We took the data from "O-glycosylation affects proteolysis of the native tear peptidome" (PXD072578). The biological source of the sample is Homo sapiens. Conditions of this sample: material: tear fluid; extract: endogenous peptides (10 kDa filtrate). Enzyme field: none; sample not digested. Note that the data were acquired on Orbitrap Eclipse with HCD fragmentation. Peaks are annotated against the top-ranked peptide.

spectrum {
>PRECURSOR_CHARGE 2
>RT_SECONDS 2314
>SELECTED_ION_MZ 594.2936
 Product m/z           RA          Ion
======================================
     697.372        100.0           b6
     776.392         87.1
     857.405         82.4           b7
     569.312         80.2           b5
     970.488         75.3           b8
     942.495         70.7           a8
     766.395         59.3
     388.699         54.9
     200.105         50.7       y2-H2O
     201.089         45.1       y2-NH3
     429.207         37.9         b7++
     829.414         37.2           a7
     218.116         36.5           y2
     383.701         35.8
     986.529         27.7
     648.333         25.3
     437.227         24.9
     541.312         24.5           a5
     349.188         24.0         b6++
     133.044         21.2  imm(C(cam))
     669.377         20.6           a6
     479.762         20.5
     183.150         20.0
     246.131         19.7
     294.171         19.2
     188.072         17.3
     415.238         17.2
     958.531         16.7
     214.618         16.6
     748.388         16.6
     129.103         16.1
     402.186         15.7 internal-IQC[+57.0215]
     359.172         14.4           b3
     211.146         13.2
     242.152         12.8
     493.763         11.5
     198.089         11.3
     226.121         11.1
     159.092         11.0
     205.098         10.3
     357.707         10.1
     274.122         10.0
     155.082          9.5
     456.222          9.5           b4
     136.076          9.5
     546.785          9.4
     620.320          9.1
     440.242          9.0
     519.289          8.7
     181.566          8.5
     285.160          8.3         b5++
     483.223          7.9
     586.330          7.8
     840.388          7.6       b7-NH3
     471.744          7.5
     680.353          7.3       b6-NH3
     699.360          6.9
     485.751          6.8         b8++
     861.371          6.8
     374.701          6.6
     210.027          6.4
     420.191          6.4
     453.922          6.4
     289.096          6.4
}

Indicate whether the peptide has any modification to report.
Yes, it bears carbamidomethylation on C7.

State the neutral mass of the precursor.
1186.573 Da, calculated as (m/z − 1.00728) × 2.

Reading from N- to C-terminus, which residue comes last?
Alanine, A.

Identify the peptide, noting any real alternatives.
RDSPIQC[+57.0215]IQA
Confidence: confident

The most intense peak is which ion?
That's b6 at m/z 697.372, in other words the first 6 residues (RDSPIQ), charge 1+.

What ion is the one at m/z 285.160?
Identity of m/z 285.160: b5++ - the first 5 residues (RDSPI), charge 2+.

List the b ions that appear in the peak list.
b3, b4, b5, b6, b7 and b8.